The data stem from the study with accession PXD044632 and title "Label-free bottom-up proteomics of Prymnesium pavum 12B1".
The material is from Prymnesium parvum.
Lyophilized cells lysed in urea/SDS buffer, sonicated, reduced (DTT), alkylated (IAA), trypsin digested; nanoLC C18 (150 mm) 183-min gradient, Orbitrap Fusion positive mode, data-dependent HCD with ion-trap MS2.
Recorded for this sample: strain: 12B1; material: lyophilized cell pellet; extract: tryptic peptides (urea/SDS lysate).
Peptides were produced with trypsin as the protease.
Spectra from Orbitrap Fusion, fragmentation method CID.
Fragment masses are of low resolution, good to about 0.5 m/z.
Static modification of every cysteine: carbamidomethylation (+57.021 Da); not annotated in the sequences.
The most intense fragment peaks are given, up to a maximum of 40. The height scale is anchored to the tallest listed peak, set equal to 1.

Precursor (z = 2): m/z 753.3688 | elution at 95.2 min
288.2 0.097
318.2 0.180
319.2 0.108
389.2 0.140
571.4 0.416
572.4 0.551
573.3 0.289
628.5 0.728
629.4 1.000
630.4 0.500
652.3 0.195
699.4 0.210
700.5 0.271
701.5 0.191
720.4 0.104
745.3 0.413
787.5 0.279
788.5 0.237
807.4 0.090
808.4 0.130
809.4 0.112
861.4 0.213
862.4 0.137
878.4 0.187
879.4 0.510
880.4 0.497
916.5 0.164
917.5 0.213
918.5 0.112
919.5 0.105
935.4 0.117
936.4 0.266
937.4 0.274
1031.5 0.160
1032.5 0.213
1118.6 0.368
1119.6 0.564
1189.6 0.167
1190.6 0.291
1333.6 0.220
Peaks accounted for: y2 +LR (288.2), y4 +PW (571.4), y5 +G (628.5), y6 +A (699.4), b3 +GFL (318.2), b4 +A (389.2), b7 +SDE (720.4), b8 +S (807.4), b9 +A (878.4), b10 +G (935.4), b11 +P (1032.5), b10-18 (917.5), a12 (1190.6), p-17(2+) (745.3), b10-18 13C (918.5)
Sequence: GFLASDESAGPWLR
Conf.: 99%
Modifications: none; Molecular formula: C68H100N18O21; Precursor error: -5.3 ppm; Explained intensity: 32%; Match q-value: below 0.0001; Protein: fructose-bisphosphate aldolase (AB1Y20_017193, A0AB34IAX9); Residues: 33-46; Observed mass: 1504.723 Da; Residues whose order the peaks leave open: G1-L3, S5-E7, L13-R14